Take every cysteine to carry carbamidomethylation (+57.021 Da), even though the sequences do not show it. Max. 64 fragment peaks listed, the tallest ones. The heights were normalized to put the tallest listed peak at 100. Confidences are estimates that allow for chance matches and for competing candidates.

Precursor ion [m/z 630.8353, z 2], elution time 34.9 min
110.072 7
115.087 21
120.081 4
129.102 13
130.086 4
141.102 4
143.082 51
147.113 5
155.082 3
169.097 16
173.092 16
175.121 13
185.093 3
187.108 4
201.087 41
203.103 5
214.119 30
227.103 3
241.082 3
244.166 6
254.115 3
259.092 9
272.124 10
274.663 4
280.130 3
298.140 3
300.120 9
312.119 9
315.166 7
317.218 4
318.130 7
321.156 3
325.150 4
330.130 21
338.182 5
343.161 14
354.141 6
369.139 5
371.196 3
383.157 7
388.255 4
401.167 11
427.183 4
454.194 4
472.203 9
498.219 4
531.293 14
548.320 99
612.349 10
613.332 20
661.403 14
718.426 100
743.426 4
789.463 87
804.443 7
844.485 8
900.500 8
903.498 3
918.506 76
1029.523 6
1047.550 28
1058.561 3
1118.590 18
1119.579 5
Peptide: AAAEEAGLPLYR - 0.99
Modified residues: none; Theoretical neutral mass: 1259.6510 Da; Mass error: +4.0 ppm; Share of listed intensity explained: 78%; Backbone bonds with an ion: 9 of 11; Protein: Enolase (eno, A0AA88Z326); Precursor neutral mass: 1259.656 Da
Fragment annotation: y1 = 175.121 | y2 = 338.182 | y4 = 548.320 | y5 = 661.403 | y6 = 718.426 | y7 = 789.463 | y8 = 918.506 | y9 = 1047.550 | y10 = 1118.590 | b2 = 143.082 | b3 = 214.119 | b4 = 343.161 | b5 = 472.203 | y2-NH3 = 321.156 | y4-NH3 = 531.293 | y8-H2O = 900.500 | b4-H2O = 325.150 | b5-H2O = 454.194 | a2 = 115.087 | a4 = 315.166 | int(AE-CO) = 173.092 | int(AE) = 201.087 | int(EE-H2O) = 241.082 | int(AAE-H2O) = 254.115 | int(EE) = 259.092 | int(AAE) = 272.124 | int(AEE-H2O) = 312.119 | int(AEE) = 330.130 | int(EAGL) = 371.196 | int(AAEE) = 401.167

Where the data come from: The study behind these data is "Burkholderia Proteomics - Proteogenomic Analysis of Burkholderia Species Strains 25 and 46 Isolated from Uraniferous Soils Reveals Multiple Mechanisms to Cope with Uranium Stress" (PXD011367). Organism(s): Burkholderia sp. H5.7(2011). Sample details: strain: SRS-46; genome: SAMN08567954; material: cells; treatment: untreated (no uranium); dose: 0 µM uranium; time: 1 day; medium: 4 M medium with 0.04% yeast extract. The digestion used trypsin. Note that the instrument was Q Exactive.